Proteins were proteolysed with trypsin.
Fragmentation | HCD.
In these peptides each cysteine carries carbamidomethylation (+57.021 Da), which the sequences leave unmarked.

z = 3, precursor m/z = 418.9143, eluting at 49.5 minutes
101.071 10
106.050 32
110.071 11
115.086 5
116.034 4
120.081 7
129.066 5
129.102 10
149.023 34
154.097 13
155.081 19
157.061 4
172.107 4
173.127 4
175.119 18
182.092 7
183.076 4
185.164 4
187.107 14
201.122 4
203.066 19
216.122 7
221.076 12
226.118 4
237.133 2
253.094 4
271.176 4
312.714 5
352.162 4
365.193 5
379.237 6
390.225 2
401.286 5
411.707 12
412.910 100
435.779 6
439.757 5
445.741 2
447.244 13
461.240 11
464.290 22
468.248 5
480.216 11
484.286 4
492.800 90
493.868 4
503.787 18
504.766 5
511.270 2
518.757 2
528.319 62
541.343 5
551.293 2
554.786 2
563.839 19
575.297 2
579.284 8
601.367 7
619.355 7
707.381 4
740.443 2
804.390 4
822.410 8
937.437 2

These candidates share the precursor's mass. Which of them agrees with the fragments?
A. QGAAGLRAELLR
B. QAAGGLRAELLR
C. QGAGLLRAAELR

QAAGGLRAELLR, option B.

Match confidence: very high
Fragment assignments:
ion	m/z
a1	101.071
internal AG	129.066
a2	172.107
y1	175.119
b2-18	182.092
b2-17	183.076
y2-17	271.176
y6(2+)	379.237
y3	401.286
precursor-18(3+)	412.910
y7(2+)	435.779
y8(2+)	464.290
y9-17(2+)	484.286
y9(2+)	492.800
y10(2+)	528.319
y11(2+)	563.839
y5	601.367
y6-17	740.443